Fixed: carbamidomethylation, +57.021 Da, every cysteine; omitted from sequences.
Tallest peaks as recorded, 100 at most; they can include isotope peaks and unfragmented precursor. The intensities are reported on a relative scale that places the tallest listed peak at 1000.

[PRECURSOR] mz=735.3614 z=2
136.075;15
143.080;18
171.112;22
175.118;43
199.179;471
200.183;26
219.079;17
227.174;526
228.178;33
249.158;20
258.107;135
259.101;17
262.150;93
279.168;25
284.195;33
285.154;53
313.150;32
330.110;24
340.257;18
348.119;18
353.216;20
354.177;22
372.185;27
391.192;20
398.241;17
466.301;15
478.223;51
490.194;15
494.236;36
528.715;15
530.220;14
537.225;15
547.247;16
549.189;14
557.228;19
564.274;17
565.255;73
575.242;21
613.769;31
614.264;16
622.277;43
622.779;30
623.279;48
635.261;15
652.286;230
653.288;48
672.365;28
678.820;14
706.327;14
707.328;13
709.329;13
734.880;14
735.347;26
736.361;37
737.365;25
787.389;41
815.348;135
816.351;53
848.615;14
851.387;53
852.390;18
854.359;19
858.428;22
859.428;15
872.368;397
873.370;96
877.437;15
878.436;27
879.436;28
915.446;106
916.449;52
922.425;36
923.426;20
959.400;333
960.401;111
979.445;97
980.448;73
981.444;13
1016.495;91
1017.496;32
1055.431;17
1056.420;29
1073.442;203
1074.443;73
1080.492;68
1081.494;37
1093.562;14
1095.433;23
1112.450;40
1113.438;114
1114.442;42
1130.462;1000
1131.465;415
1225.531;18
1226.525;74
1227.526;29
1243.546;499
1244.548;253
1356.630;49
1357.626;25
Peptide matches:
- ILIGNSGYSSSESR	secure
Modified residues: none
Formula: C61H100N18O24
Error: -5.1 ppm
Intensity explained: 79%
Cleavages seen: 13 of 13
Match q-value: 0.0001
Source protein: Protein-arginine deiminase type-4 (Padi4, Q9Z183)
Position in protein: 428-441
Observed mass: 1468.708 Da
Order taken from the database: none
Matched peaks:
mz,ion
136.075,immonium Y
171.112,int IG
175.118,y1
199.179,a2
200.183,a2 M+1
227.174,b2
228.178,b2 M+1
259.101,int GNS
262.150,y2
284.195,int LIG
285.154,int IGN
340.257,b3
372.185,int IGNS
391.192,y3
398.241,int LIGN
478.223,y4
528.715,y10-NH3++
537.225,y10++
547.247,y5-H2O
557.228,y11-NH3++
565.255,y5
613.769,y12-NH3++
622.277,y12++
622.779,y12++ M+1
635.261,y6-NH3
652.286,y6
653.288,y6 M+1
678.820,y13++
815.348,y7
816.351,y7 M+1
854.359,y8-H2O
872.368,y8
873.370,y8 M+1
959.400,y9
960.401,y9 M+1
1055.431,y10-H2O
1056.420,y10-NH3
1073.442,y10
1074.443,y10 M+1
1112.450,y11-H2O
1113.438,y11-NH3
1114.442,y11-NH3 M+1
1130.462,y11
1131.465,y11 M+1
1225.531,y12-H2O
1226.525,y12-NH3
1227.526,y12-NH3 M+1
1243.546,y12
1244.548,y12 M+1
1356.630,y13
1357.626,y13 M+1

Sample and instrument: Taxonomy: Mus musculus. Protease: trypsin. Mass spectrometer: Orbitrap Fusion Lumos. Fragmentation method: HCD.